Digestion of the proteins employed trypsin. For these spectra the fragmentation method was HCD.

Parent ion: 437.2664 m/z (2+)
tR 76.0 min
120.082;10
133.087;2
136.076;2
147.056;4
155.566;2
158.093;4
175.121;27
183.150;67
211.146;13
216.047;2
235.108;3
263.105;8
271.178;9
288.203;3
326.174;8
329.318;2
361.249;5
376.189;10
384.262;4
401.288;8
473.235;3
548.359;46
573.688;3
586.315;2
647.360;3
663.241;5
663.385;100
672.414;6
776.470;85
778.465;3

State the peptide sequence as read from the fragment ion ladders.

The precursor at m/z 437.2664, charge 2+, has a neutral mass of 872.518 Da.

y-ion ladder, read starting at the C-terminus, from H2O plus a proton (19.018):
y1 175.121: +156.103 = R
y2 288.203: +113.082 = L/I
y3 401.288: +113.085 = L/I
y4 548.359: +147.071 = F
y5 663.385: +115.026 = D
y6 776.470: +113.085 = L/I
Beyond the last y ion, up to the whole peptide (MH+): 97.06 = P

b series read N-terminus first; origin at a proton (1.007):
b2 211.146: +210.139 = a gap (could be L/I + P, in either order)
b3 326.174: +115.028 = D
b4 473.235: +147.061 = F
b5 586.315: +113.080 = L/I
Mass difference, last b ion to MH+ minus H2O: 269.20 = a gap (could be L/I + R, in either order)

Peptide match PLDFLLR; calc. mass 872.512 Da. The steps do not tell L from I, so the letters chosen there are not shown by the ladders.

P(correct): 0.99
Marked peaks:
  120.08 imm. F
  158.09 y_1-NH3
  175.12 y_1
  183.15 a_2
  211.15 b_2
  235.11 DF-CO internal
  263.11 DF internal
  271.18 y_2-NH3
  288.20 y_2
  326.17 b_3
  376.19 LDF internal
  384.26 y_3-NH3
  401.29 y_3
  473.24 b_4
  548.36 y_4
  586.32 b_5
  663.39 y_5
  776.47 y_6